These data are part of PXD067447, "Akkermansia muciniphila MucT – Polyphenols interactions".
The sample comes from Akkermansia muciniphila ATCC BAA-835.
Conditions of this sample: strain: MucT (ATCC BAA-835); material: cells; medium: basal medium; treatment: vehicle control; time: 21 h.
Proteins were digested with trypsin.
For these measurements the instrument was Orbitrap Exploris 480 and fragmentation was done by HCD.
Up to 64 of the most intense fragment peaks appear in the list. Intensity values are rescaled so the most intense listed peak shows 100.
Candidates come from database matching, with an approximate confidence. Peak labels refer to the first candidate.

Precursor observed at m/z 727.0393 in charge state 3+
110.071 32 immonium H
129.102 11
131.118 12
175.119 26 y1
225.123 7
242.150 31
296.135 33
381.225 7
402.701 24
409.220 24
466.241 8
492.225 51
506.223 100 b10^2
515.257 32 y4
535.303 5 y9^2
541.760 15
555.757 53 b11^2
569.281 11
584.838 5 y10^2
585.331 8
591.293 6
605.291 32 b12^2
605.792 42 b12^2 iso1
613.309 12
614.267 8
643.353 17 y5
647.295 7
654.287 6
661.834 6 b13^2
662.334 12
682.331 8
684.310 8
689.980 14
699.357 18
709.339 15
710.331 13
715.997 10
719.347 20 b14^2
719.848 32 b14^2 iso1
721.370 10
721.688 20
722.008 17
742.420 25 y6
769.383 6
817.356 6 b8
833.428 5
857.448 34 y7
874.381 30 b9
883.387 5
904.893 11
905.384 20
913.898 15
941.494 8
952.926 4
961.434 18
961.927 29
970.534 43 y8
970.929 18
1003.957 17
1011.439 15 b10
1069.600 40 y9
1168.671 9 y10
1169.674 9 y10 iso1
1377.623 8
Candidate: (pyro)-QSGGRGQYGHVVIDVKPNER
Probability correct: 99%
Modifications: cyclisation to pyroglutamate on the N-terminus; Molecular formula: C93H147N31O30; Theoretical neutral mass: 2178.0930 Da; Error: +1.4 ppm; Intensity explained: 51%; Cleavages seen: 10 of 19; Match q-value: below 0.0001; Species: Akkermansia muciniphila; Neutral mass: 2178.096 Da; Residues whose order the peaks leave open: Q1-Y8, P17-E19